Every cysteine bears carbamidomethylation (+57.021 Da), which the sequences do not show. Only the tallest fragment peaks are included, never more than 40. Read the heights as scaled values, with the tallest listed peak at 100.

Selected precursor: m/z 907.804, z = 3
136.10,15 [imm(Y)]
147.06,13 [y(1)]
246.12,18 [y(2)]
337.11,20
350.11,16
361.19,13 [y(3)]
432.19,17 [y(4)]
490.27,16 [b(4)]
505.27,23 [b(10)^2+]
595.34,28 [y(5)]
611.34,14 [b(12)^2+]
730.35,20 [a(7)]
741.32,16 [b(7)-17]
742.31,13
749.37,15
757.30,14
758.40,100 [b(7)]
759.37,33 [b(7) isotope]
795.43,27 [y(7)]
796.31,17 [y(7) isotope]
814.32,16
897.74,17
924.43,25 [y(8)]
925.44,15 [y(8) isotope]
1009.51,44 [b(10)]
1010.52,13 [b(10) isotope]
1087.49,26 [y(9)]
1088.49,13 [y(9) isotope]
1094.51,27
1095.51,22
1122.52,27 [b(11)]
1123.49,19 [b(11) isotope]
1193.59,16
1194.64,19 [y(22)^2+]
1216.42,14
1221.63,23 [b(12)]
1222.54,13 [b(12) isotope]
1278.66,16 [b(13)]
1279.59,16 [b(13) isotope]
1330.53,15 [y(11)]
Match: GIYRPGNPPGIVGLDQYESLYADVK, firm
Modified residues: none | Calculated monoisotopic mass: 2720.3810 Da | Bond coverage: 16 of 24 | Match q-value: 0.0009 | Source protein: Glycosyl hydrolase-like 10 domain-containing protein (Tery_2822, Q110S6) | Protein positions: 300-324 | Neutral mass: 2720.390 Da | Termini: one end was not made by the enzyme | Stretches of unproven order: G1-Y3, P5-N7, P8-G10, D15-Q16, S19-L20

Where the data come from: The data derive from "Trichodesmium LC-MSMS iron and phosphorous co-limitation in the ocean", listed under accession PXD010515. Sample: Trichodesmium erythraeum IMS101. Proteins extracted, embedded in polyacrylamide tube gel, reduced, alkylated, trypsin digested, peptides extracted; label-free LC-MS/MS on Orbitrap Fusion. Experimental condition: strain: IMS101. The peptides come from proteins digested with trypsin. Data acquired on Orbitrap Fusion. Fragment masses are of low resolution, good to about 0.5 m/z.